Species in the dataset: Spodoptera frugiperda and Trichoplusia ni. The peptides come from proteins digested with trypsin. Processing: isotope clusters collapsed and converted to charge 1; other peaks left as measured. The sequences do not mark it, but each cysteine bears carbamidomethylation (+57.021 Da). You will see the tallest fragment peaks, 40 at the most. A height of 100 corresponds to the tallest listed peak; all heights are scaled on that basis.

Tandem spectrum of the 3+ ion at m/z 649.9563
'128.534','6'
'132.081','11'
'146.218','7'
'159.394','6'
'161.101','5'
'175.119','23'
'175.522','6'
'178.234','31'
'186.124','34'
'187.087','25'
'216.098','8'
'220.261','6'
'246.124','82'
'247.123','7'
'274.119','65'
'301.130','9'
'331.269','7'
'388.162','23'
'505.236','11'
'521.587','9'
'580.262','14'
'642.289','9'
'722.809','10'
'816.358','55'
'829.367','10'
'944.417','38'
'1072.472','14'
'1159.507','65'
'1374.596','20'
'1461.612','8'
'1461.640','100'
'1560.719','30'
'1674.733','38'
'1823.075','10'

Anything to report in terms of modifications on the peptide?
No, none to report.

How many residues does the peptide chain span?
Residue count: 17.

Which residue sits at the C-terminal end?
R, arginine.

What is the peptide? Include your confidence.
  SWNVSSQSQQSSHNTDR	high, 99%

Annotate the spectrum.
mz,ion
175.119,y1
216.098,int(SQ)
246.124,a2
274.119,b2
301.130,int(WN)
388.162,b3
505.236,y4
580.262,y10(2+)
642.289,y5
722.809,y13-NH3(2+)
816.358,y7
829.367,y15-NH3(2+)
944.417,y8
1072.472,y9
1159.507,y10
1374.596,y12
1461.640,y13
1560.719,y14
1674.733,y15

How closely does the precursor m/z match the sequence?
Calculation gives m/z 649.9562, hence an error of +0.2 ppm.